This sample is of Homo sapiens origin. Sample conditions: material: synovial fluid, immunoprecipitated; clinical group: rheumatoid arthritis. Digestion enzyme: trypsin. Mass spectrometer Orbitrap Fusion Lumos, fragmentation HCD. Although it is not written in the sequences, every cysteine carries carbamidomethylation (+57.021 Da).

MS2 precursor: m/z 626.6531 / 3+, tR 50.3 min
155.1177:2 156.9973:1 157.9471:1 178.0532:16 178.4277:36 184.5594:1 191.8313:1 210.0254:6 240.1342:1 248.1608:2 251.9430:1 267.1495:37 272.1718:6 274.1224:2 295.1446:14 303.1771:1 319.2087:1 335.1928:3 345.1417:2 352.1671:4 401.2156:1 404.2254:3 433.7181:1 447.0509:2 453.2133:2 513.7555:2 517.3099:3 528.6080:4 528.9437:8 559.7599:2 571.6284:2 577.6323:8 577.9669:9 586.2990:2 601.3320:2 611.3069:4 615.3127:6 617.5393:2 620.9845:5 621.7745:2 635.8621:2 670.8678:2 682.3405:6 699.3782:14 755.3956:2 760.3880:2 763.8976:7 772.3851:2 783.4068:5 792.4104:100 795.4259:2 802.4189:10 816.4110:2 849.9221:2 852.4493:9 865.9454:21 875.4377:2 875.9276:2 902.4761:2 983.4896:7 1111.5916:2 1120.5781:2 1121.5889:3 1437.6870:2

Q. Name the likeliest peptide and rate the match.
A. FFGEGTKKMGLAFESTK
Confidence: 0.99

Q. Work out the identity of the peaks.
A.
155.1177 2 ?
156.9973 1 ?
157.9471 1 ?
178.0532 16 ?
178.4277 36 ?
184.5594 1 ?
191.8313 1 ?
210.0254 6 ?
240.1342 1 ?
248.1608 2 y2+
251.9430 1 ?
267.1495 37 a2+
272.1718 6 ?
274.1224 2 ?
295.1446 14 b2+
303.1771 1 ?
319.2087 1 ?
335.1928 3 y3+
345.1417 2 internal GEGT
352.1671 4 b3+
401.2156 1 ?
404.2254 3 ?
433.7181 1 ?
447.0509 2 ?
453.2133 2 ?
513.7555 2 b9++
517.3099 3 ?
528.6080 4 y15+++
528.9437 8 ?
559.7599 2 ?
571.6284 2 ?
577.6323 8 y16+++
577.9669 9 y16+++ M+1
586.2990 2 ?
601.3320 2 ?
611.3069 4 y5+
615.3127 6 ?
617.5393 2 ?
620.9845 5 parent-NH3+++
621.7745 2 ?
635.8621 2 ?
670.8678 2 y12++
682.3405 6 y6+
699.3782 14 y13++
755.3956 2 ?
760.3880 2 ?
763.8976 7 y14++
772.3851 2 b14++
783.4068 5 y15-H2O++
792.4104 100 y15++
795.4259 2 y7+
802.4189 10 ?
816.4110 2 ?
849.9221 2 ?
852.4493 9 y8+
865.9454 21 y16++
875.4377 2 ?
875.9276 2 ?
902.4761 2 ?
983.4896 7 y9+
1111.5916 2 y10+
1120.5781 2 ?
1121.5889 3 ?
1437.6870 2 ?